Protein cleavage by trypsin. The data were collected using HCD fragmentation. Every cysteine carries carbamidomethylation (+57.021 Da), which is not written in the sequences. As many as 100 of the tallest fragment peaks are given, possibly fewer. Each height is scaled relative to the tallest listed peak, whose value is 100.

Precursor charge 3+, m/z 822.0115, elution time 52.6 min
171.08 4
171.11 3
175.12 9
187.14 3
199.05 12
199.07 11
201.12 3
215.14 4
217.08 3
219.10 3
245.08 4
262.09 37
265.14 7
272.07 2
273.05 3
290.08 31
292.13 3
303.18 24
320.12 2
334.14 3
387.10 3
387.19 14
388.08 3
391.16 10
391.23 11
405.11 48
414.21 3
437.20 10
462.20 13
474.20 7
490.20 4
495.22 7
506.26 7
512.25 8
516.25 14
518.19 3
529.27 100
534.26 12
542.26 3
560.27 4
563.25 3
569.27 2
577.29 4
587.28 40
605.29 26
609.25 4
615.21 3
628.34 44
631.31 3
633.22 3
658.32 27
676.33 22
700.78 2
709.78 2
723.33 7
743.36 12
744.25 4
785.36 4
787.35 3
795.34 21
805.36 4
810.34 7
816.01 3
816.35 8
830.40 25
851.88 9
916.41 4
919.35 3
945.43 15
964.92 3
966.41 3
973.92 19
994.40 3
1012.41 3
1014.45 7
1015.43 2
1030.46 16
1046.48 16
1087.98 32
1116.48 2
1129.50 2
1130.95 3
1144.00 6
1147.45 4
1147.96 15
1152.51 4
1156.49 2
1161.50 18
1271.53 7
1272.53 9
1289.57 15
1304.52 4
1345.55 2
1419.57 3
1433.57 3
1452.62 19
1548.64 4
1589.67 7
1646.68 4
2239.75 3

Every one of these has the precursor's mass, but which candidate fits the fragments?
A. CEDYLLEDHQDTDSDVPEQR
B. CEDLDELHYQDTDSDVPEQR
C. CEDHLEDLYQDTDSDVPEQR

B: CEDLDELHYQDTDSDVPEQR. Count of matched b and y ions: 17 for A, 26 for B and 19 for C.

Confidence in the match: confident, 99%
Annotated peaks: 175.12 is y1; 199.07 is int(DT-H2O); 217.08 is int(DT); 245.08 is int(ED); 262.09 is a2; 265.14 is y4 2+; 272.07 is b2-H2O; 290.08 is b2; 292.13 is int(YQ); 303.18 is y2; 387.10 is b3-H2O; 405.11 is b3; 414.21 is y3-H2O; 490.20 is a4; 495.22 is int(DELH); 512.25 is y4-NH3; 518.19 is b4; 529.27 is y4; 615.21 is b5-H2O; 628.34 is y5; 633.22 is b5; 700.78 is b11-H2O 2+; 709.78 is b11 2+; 743.36 is y6; 744.25 is b6-H2O; 795.34 is y13 2+; 816.01 is prec-H2O 3+; 816.35 is prec-NH3 3+; 830.40 is y7; 851.88 is y14 2+; 916.41 is y15 2+; 945.43 is y8; 964.92 is y16-H2O 2+; 973.92 is y16 2+; 994.40 is b8-H2O; 1012.41 is b8; 1030.46 is y17 2+; 1046.48 is y9; 1087.98 is y18 2+; 1144.00 is y19-NH3 2+; 1152.51 is y19 2+; 1161.50 is y10; 1272.53 is y11-NH3; 1289.57 is y11; 1452.62 is y12; 1589.67 is y13